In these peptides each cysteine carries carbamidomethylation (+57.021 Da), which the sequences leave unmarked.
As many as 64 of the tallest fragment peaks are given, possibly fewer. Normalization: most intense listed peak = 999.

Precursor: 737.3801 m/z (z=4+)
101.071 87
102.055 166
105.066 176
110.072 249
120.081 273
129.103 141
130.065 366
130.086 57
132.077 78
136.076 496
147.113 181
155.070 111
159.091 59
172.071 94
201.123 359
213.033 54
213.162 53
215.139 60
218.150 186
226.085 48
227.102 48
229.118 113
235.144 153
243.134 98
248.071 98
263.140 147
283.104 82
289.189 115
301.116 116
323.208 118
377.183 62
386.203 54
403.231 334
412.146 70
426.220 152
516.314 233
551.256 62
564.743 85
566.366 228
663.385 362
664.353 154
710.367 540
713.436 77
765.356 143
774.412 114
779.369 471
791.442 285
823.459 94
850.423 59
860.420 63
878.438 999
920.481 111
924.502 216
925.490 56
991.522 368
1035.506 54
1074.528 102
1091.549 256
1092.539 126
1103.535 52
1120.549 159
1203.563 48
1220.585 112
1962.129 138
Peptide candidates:
- DLYGFLHDQTLHLANQGVTIGQVHNR (prob. 60%)
Neutral mass: 2945.491 Da
Annotated peaks:
mz,ion
426.220,y3 +HNR
710.367,y6 +GQV
823.459,y7 +I
924.502,y8 +T
229.118,b2 +DL
201.123,a2
386.203,int QGVT
101.071,immonium Q
110.072,immonium H
120.081,immonium F
136.076,immonium Y

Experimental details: Proteins were proteolysed with trypsin. Tandem mass spectra were obtained on Orbitrap Fusion. Charge deconvolution was applied to those fragments whose charge was readable.